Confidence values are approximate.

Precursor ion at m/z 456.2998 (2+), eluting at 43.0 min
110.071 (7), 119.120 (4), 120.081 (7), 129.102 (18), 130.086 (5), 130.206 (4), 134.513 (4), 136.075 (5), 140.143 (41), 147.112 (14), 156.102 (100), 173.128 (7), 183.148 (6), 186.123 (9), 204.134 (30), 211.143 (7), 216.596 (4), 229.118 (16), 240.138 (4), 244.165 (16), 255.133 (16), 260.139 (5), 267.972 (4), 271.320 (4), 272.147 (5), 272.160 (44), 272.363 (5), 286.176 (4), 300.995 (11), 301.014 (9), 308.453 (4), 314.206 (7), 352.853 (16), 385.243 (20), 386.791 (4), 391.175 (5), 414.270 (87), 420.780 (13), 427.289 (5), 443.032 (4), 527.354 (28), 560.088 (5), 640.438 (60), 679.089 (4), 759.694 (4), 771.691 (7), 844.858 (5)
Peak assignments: 147.112 y1 +K | 204.134 y2 +G | 414.270 y4 +PL | 527.354 y5 +L | 640.438 y6 +L | 420.780 y7²⁺ +K(lac) | 272.160 b2 +AK(lac) | 385.243 b3 +L | 129.102 y1-H2O | 130.086 y1-NH3 | 186.123 y2-H2O | 255.133 b2-NH3 | 244.165 a2 | 183.148 internal LP-CO | 211.143 internal LP | 314.206 internal K(lac)L | 427.289 internal K(lac)LL
Sequence: AK(lac)LLPLGK, 0.90
Molecular formula: C43H78N10O11; Monoisotopic mass: 910.5852 Da; Mass error: -0.1 ppm; Intensity explained: 55%; Bonds covered: 6 of 7

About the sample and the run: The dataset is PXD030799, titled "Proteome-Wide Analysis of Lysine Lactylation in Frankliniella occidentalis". Source organism: Frankliniella sp. BIOUG14947-G11. The sample: material: whole insect; extract: anti-lactyllysine immunoaffinity enrichment. Cleavage enzyme: trypsin. MS2 spectra: HCD, acquired on Q Exactive HF.